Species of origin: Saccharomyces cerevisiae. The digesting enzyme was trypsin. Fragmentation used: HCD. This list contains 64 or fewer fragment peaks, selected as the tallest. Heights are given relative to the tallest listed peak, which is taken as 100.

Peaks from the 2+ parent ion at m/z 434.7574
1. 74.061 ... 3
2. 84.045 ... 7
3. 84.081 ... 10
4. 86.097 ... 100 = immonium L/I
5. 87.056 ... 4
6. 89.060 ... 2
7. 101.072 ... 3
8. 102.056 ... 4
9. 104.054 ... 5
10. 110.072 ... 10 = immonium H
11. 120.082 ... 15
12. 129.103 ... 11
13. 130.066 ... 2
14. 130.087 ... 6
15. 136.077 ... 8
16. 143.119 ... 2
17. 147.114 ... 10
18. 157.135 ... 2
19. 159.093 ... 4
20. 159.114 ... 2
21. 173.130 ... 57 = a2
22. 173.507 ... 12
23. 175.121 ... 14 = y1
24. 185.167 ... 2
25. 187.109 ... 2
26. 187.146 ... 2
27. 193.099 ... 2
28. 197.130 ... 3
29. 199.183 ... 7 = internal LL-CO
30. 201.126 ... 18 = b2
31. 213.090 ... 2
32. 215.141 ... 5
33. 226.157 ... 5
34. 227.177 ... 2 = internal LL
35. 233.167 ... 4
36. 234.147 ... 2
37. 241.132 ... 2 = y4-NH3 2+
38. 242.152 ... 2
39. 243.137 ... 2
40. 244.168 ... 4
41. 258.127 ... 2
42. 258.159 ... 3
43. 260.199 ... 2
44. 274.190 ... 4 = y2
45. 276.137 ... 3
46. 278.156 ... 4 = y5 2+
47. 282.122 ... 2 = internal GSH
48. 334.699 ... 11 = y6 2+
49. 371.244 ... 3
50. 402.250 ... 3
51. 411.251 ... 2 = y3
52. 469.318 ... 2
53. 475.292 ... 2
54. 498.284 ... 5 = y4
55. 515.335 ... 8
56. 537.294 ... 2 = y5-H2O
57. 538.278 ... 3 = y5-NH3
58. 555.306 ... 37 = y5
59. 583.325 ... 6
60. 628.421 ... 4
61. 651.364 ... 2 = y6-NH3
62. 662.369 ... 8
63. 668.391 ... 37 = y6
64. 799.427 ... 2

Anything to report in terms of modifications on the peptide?
None to report.

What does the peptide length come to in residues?
The peptide has 8 residues.

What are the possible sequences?
SLLGSHVR (confidence 99%)

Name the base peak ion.
The peak at m/z 86.097 comes from immonium L/I, that is, the immonium ion of leucine or isoleucine.

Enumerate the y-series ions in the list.
y1, y2, y3, y4, y5 and y6.